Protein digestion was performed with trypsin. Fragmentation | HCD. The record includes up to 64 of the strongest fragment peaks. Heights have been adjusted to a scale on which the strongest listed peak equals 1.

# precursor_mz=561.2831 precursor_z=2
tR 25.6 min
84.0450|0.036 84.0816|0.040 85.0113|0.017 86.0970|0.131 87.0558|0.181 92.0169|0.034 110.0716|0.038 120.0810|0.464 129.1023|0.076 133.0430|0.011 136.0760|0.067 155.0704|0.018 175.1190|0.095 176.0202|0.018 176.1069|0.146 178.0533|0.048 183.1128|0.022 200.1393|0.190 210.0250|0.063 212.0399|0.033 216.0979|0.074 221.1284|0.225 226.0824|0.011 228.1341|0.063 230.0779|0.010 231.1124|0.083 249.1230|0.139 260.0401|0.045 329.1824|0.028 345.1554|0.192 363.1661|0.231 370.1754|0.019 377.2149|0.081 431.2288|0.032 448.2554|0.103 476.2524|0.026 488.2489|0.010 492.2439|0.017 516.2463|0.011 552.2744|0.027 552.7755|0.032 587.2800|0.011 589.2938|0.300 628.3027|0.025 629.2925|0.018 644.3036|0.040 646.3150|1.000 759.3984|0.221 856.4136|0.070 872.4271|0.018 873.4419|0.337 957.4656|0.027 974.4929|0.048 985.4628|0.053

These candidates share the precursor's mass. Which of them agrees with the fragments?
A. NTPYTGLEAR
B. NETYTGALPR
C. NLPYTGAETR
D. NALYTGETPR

Best fit: C
Count the b and y ions that match: 2 for A, 1 for B, 6 for C and 1 for D.

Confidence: probable
Peak annotations:
84.0450: immonium E-H2O
86.0970: immonium L/I
87.0558: a1
136.0760: immonium Y
175.1190: y1
200.1393: a2
228.1341: b2
476.2524: y4
488.2489: b4
516.2463: y5-NH3
552.2744: precursor-H2O 2+
552.7755: precursor-NH3 2+
589.2938: b5
628.3027: b6-H2O
629.2925: b6-NH3
646.3150: b6